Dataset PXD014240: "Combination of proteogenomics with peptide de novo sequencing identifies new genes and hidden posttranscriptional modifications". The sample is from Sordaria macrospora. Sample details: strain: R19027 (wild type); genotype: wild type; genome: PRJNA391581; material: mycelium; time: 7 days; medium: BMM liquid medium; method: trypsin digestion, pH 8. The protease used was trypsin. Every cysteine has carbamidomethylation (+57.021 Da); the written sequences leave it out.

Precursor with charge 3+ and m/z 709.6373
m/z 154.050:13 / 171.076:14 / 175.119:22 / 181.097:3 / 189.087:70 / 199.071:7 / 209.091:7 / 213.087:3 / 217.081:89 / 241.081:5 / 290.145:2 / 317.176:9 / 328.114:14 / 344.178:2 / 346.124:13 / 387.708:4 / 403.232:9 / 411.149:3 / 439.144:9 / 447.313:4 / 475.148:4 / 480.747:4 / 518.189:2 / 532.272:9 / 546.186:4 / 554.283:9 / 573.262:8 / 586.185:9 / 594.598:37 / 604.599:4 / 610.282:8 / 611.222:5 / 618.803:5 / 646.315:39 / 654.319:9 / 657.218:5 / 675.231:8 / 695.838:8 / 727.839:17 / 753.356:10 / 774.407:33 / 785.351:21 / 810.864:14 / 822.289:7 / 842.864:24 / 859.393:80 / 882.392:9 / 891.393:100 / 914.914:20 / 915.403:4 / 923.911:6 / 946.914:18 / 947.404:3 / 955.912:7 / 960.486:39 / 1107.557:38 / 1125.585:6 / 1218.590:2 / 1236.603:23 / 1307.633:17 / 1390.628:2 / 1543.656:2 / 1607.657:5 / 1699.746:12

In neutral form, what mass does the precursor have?
2125.890 Da, i.e. (m/z − 1.00728) × 3.

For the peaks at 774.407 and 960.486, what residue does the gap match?
A residue mass of 186.079, that of tryptophan (W), matches the observed gap of 186.079.

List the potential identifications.
SEEPDDM[Oxidation]AEFWKNELDR
Est. probability: 99%

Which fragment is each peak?
y1 175.119, y2 290.145, y3 403.232, y4 532.272, y5 646.315, y6 774.407, y6^2 387.708, y7 960.486, y7^2 480.747, y8 1107.557, y8^2 554.283, y9 1236.603, y9^2 618.803, y10 1307.633, y10^2 654.319, y11^2 727.839, y12^2 785.351, y13^2 842.864, y14^2 891.393, y14^3 594.598, y15^2 955.912, b2 217.081, b3 346.124, y9-H2O 1218.590, y11-CH4SO^2 695.838, y12-CH4SO^2 753.356, y13-CH4SO^2 810.864, y14-CH4SO^2 859.393, y14-H2O^2 882.392, y15-CH4SO^2 923.911, y15-H2O^2 946.914, y15-NH3^2 947.404, b2-H2O 199.071, b3-H2O 328.114, a2 189.087, int. PD 213.087, int. PDDM[Oxidation] 475.148, int. PDDM[Oxidation]A 546.186, int. PDDM[Oxidation]AE 675.231